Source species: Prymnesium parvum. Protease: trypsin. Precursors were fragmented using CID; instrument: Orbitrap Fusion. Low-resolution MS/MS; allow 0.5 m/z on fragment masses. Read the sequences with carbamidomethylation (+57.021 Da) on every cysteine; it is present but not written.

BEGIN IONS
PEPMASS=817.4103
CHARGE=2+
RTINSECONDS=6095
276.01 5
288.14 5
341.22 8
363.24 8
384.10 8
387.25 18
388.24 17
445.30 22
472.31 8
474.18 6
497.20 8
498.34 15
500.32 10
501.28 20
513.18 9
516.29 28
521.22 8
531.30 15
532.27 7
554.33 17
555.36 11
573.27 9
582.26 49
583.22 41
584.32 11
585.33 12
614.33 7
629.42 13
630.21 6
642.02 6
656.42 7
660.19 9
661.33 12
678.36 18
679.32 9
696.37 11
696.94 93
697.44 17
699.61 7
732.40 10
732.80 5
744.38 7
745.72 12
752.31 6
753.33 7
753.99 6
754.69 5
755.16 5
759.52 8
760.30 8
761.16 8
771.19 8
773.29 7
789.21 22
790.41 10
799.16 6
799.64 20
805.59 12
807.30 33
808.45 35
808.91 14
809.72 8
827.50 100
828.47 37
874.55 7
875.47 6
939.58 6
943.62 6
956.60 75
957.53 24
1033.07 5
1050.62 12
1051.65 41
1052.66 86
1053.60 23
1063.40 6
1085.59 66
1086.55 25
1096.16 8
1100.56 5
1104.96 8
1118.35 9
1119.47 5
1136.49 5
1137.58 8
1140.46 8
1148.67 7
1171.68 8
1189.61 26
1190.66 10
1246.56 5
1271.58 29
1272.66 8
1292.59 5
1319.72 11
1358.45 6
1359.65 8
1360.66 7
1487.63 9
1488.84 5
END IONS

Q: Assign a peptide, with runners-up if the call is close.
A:
1. AGFSWEEPTLAGLQK (prob. 99%)

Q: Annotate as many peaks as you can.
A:
b3 276.01
b4 363.24
y3 388.24
y4 445.30
y5-H2O 498.34
y5 516.29
a5 521.22
b5-H2O 531.30
y6 629.42
b6-H2O 660.19
b6 678.36
b6 13C 679.32
b7 807.30
precursor-H2O 2+ 808.45
y8 827.50
y8 13C 828.47
y9-NH3 939.58
y9 956.60
y9 13C 957.53
y10 1085.59
y10 13C 1086.55
b10-H2O 1100.56
b11-H2O 1171.68
b11 1189.61
b11 13C 1190.66
b12 1246.56
y11 1271.58
y11 13C 1272.66
b13 1359.65
b13 13C 1360.66
b14 1487.63

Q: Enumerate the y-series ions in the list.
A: y3, y4, y5, y6, y8, y9, y10 and y11.

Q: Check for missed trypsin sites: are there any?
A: There are none.